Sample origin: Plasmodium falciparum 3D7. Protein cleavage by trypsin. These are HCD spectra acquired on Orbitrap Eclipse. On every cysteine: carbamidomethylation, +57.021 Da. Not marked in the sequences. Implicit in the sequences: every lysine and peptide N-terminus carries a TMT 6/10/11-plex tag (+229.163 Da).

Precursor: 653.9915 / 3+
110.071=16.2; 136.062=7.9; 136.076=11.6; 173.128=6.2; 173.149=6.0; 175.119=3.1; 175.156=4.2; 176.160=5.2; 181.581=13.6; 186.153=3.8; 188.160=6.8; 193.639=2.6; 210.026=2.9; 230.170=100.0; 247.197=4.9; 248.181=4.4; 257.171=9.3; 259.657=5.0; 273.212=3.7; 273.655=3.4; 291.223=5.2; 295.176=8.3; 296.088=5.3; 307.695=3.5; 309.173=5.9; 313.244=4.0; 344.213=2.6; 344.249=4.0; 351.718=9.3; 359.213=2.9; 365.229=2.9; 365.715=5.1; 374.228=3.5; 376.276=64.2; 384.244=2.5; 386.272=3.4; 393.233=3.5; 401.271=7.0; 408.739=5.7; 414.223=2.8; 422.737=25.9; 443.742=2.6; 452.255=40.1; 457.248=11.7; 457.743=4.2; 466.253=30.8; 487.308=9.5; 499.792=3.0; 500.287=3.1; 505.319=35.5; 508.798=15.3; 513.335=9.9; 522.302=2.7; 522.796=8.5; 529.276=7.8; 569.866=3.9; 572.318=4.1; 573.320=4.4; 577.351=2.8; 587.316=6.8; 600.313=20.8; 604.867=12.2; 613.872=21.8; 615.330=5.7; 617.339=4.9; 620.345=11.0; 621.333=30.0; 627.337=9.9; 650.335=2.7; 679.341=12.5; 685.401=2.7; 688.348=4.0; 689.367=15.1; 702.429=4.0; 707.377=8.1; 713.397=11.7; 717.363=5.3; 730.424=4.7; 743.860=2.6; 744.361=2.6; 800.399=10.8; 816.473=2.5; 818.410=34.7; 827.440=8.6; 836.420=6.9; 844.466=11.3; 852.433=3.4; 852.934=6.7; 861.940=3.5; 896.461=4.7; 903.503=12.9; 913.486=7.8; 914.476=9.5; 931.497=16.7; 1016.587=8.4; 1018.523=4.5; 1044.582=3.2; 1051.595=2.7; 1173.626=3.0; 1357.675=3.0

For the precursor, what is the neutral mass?
1958.953 Da, the result of (m/z minus 1.00728) times 3.

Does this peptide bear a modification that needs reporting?
Yes (phosphorylation on S9).

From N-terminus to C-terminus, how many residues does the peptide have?
Length: 12 residues.

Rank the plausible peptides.
RCALNSIES(ph)DEK
Confidence in the match: almost certain, 99%

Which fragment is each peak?
b1^2 = 193.639, intact tag = 230.170, b2^2 = 273.655, b3^2 = 309.173, b4^2 = 365.715, y1 = 376.276, b1 = 386.272, b5-NH3^2 = 414.223, b5^2 = 422.737, b6-H2O^2 = 457.248, b6-NH3^2 = 457.743, b6^2 = 466.253, y2-H2O = 487.308, y2 = 505.319, b7^2 = 522.796, b2-NH3 = 529.276, b8^2 = 587.316, b3-NH3 = 600.313, b3 = 617.339, y3 = 620.345, precursor-H3PO4^3 = 621.333, b10-H3PO4^2 = 679.341, y4-H3PO4 = 689.367, a4 = 702.429, b4-NH3 = 713.397, b4 = 730.424, b11-H3PO4^2 = 743.860, b11-H3PO4^2+i = 744.361, a5 = 816.473, y5-H3PO4 = 818.410, b5-NH3 = 827.440, b5 = 844.466, a6 = 903.503, b6-H2O = 913.486, b6-NH3 = 914.476, b6 = 931.497, a7 = 1016.587, y7-H3PO4 = 1018.523, b7 = 1044.582, b8 = 1173.626, b10-H3PO4 = 1357.675

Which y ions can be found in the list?
y1, y2 and y3.